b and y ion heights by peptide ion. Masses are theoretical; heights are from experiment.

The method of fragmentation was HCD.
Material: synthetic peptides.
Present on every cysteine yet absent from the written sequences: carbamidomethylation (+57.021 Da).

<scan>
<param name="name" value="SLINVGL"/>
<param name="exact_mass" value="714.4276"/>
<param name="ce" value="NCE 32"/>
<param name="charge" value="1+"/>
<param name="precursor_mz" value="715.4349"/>
<productMz>132.102 189.123 201.123 288.192 314.207 402.235 428.250 515.319 527.319 584.340</productMz>
<height>2.0 5.0 100.0 20.0 70.0 15.0 100.0 6.0 64.0 4.0</height>
<annotation>"y1" "y2" "b2" "y3" "b3" "y4" "b4" "y5" "b5" "b6"</annotation>
</scan>

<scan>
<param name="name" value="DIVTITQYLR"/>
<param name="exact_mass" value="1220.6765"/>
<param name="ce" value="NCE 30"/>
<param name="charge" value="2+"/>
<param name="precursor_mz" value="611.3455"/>
<productMz>175.119 229.118 288.203 328.187 397.232 429.234 447.756 451.266 497.290 579.325 680.373 793.457 894.504 993.573</productMz>
<height>7.0 70.0 4.0 18.0 3.0 11.0 2.0 9.0 3.0 11.0 74.0 43.0 100.0 47.0</height>
<annotation>"y1" "b2" "y2" "b3" "y6(2+)" "b4" "y7(2+)" "y3" "y8(2+)" "y4" "y5" "y6" "y7" "y8"</annotation>
</scan>

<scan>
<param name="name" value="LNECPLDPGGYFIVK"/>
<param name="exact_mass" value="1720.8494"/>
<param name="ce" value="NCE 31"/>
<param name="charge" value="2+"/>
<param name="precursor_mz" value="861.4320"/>
<productMz>147.113 228.134 246.181 357.177 359.265 440.750 506.334 517.208 603.332 614.260 669.397 683.347 726.419 783.440 842.371 880.493 995.520 1108.604 1205.656 1365.687</productMz>
<height>4.0 30.0 6.0 34.0 3.0 1.0 7.0 8.0 6.0 1.0 2.0 6.0 3.0 3.0 3.0 100.0 15.0 5.0 45.0 5.0</height>
<annotation>"y1" "b2" "y2" "b3" "y3" "y8(2+)" "y4" "b4" "y11(2+)" "b5" "y5" "y12(2+)" "y6" "y7" "b7" "y8" "y9" "y10" "y11" "y12"</annotation>
</scan>

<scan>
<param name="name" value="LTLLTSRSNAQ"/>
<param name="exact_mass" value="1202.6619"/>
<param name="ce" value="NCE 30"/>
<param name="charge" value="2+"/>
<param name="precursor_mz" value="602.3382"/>
<productMz>147.076 215.139 218.114 328.223 438.730 441.307 495.272 545.796 575.290 662.322 763.369 785.488 872.520 876.453 986.563 989.537 1057.600 1090.585</productMz>
<height>100.0 39.0 10.0 15.0 1.0 5.0 2.0 2.0 7.0 31.0 99.0 3.0 2.0 62.0 7.0 44.0 15.0 8.0</height>
<annotation>"y1" "b2" "y2" "b3" "y8(2+)" "b4" "y9(2+)" "y10(2+)" "y5" "y6" "y7" "b7" "b8" "y8" "b9" "y9" "b10" "y10"</annotation>
</scan>

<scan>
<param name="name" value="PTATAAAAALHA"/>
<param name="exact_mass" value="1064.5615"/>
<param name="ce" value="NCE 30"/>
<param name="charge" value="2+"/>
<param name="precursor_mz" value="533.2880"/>
<productMz>199.108 227.114 270.145 340.198 371.193 398.719 411.235 442.230 482.272 488.764 513.267 553.309 584.304 624.346 655.341 695.383 726.378 796.431 839.462 867.468 968.516</productMz>
<height>73.0 100.0 31.0 23.0 28.0 2.0 20.0 15.0 26.0 25.0 15.0 43.0 8.0 58.0 11.0 58.0 22.0 63.0 6.0 94.0 55.0</height>
<annotation>"b2" "y2" "b3" "y3" "b4" "y9(2+)" "y4" "b5" "y5" "b11(2+)" "b6" "y6" "b7" "y7" "b8" "y8" "b9" "y9" "b10" "y10" "y11"</annotation>
</scan>

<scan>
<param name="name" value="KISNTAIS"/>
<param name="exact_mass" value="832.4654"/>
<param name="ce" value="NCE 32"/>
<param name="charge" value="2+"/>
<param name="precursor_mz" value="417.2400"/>
<productMz>106.050 219.134 242.186 272.658 308.177 329.218 443.261 544.309 615.346 728.430</productMz>
<height>79.0 35.0 6.0 5.0 2.0 6.0 17.0 71.0 100.0 11.0</height>
<annotation>"y1" "y2" "b2" "b5(2+)" "b6(2+)" "b3" "b4" "b5" "b6" "b7"</annotation>
</scan>

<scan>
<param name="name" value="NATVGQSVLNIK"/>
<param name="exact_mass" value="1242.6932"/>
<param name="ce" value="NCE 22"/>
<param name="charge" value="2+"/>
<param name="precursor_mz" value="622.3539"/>
<productMz>147.113 186.087 260.197 287.135 374.240 386.203 443.225 479.290 487.324 529.814 565.332 571.283 586.392 658.315 673.424 757.384 801.483 858.504 870.468 957.573 984.511 1058.620 1097.595</productMz>
<height>8.0 34.0 7.0 22.0 13.0 11.0 4.0 3.0 11.0 27.0 5.0 3.0 5.0 2.0 17.0 2.0 12.0 100.0 4.0 51.0 3.0 34.0 4.0</height>
<annotation>"y1" "b2" "y2" "b3" "y3" "b4" "b5" "y9(2+)" "y4" "y10(2+)" "y11(2+)" "b6" "y5" "b7" "y6" "b8" "y7" "y8" "b9" "y9" "b10" "y10" "b11"</annotation>
</scan>

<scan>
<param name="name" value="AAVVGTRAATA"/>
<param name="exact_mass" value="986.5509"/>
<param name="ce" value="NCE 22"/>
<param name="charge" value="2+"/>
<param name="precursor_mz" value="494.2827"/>
<productMz>143.081 191.103 242.150 262.140 333.177 341.218 363.716 373.711 398.240 399.235 423.246 449.759 458.764 489.278 499.287 590.326 647.347 655.389 726.426 746.416 797.463 845.484 898.510</productMz>
<height>11.0 28.0 65.0 2.0 2.0 37.0 2.0 11.0 7.0 8.0 43.0 29.0 2.0 5.0 2.0 13.0 100.0 6.0 5.0 66.0 27.0 10.0 2.0</height>
<annotation>"b2" "y2" "b3" "y3" "y4" "b4" "b8(2+)" "y8(2+)" "b5" "b9(2+)" "y9(2+)" "b10(2+)" "y10(2+)" "y5" "b6" "y6" "y7" "b7" "b8" "y8" "b9" "y9" "b10"</annotation>
</scan>

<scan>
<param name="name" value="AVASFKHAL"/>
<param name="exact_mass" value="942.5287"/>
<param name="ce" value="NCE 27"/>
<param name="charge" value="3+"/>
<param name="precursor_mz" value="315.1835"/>
<productMz>132.102 171.113 203.139 308.184 340.198 351.700 371.206 387.219 436.753 468.293 615.361 702.393 773.430</productMz>
<height>35.0 68.0 31.0 29.0 96.0 90.0 2.0 100.0 14.0 48.0 43.0 87.0 32.0</height>
<annotation>"y1" "b2" "y2" "y5(2+)" "y3" "y6(2+)" "b7(2+)" "y7(2+)" "y8(2+)" "y4" "y5" "y6" "y7"</annotation>
</scan>

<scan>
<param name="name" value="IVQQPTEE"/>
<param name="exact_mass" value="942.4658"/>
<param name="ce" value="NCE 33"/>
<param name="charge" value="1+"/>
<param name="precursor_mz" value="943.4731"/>
<productMz>148.060 213.160 277.103 341.218 378.151 469.277 475.203 603.262 731.321</productMz>
<height>2.0 18.0 13.0 43.0 12.0 12.0 100.0 6.0 1.0</height>
<annotation>"y1" "b2" "y2" "b3" "y3" "b4" "y4" "y5" "y6"</annotation>
</scan>

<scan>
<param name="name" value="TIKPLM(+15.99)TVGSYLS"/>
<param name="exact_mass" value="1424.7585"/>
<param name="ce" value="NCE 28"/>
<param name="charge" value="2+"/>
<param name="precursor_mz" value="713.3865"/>
<productMz>106.050 215.139 219.134 343.234 382.197 401.231 440.287 450.765 479.276 522.792 526.251 553.371 604.323 625.319 660.865 700.406 801.454 900.522 957.544 1044.576 1083.539 1207.639 1211.634</productMz>
<height>10.8 48.7 100.0 16.2 13.5 9.5 6.8 13.5 10.8 24.3 9.5 10.8 27.0 5.4 9.5 21.6 17.6 37.8 18.9 52.7 20.3 83.8 21.6</height>
<annotation>"y1" "b2" "y2" "b3" "y3" "b7(2+)" "b4" "b8(2+)" "b9(2+)" "b10(2+)" "y5" "b5" "b11(2+)" "y6" "b12(2+)" "b6" "b7" "b8" "b9" "b10" "y10" "b11" "y11"</annotation>
</scan>

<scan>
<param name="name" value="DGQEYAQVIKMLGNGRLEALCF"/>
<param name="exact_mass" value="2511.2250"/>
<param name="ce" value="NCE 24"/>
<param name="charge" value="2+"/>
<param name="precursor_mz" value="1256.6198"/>
<productMz>664.257 792.316 891.384 924.995 960.513 965.487 1002.004 1004.468 1037.523 1042.045 1094.065 1106.566 1136.552 1170.596 1174.080 1199.106 1249.636 1263.604 1376.688 1380.676 1508.771</productMz>
<height>10.0 8.0 33.0 5.0 9.0 9.0 29.0 17.0 16.0 20.0 31.0 8.0 25.0 9.0 36.0 100.0 12.0 10.0 7.0 12.0 6.0</height>
<annotation>"b6" "b7" "b8" "y16(2+)" "y17(2+)" "y8" "b18(2+)" "b9" "b19(2+)" "y18(2+)" "b20(2+)" "y19(2+)" "y10" "y20(2+)" "b21(2+)" "y21(2+)" "y11" "b11" "b12" "y12" "y13"</annotation>
</scan>

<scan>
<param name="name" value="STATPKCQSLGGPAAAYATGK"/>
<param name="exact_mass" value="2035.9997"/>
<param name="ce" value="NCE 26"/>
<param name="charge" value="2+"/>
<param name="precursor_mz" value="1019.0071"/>
<productMz>204.134 305.182 361.172 376.219 539.282 586.320 610.320 681.357 746.350 838.925 849.446 866.920 874.409 889.449 906.468 924.967 963.489 1074.525 1076.573 1163.605 1188.568 1291.664 1427.695 1498.732</productMz>
<height>5.0 22.0 20.0 21.0 27.0 6.0 20.0 7.0 6.0 100.0 18.0 6.0 17.0 27.0 22.0 21.0 32.0 18.0 7.0 20.0 6.0 7.0 7.0 9.0</height>
<annotation>"y2" "y3" "b4" "y4" "y5" "b6" "y6" "y7" "b7" "y17(2+)" "y9" "b18(2+)" "b8" "y18(2+)" "y10" "y19(2+)" "y11" "b10" "y12" "y13" "b12" "y14" "b15" "b16"</annotation>
</scan>

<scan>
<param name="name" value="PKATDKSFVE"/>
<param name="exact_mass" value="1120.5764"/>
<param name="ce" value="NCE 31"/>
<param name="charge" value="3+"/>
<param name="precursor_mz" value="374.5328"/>
<productMz>148.060 226.155 247.129 257.137 297.192 321.184 364.701 398.240 438.235 487.769 513.267 641.362 728.394 875.462</productMz>
<height>100.0 22.0 3.0 1.0 9.0 5.0 8.0 2.0 21.0 4.0 10.0 8.0 4.0 3.0</height>
<annotation>"y1" "b2" "y2" "b5(2+)" "b3" "b6(2+)" "b7(2+)" "b4" "b8(2+)" "b9(2+)" "b5" "b6" "b7" "b8"</annotation>
</scan>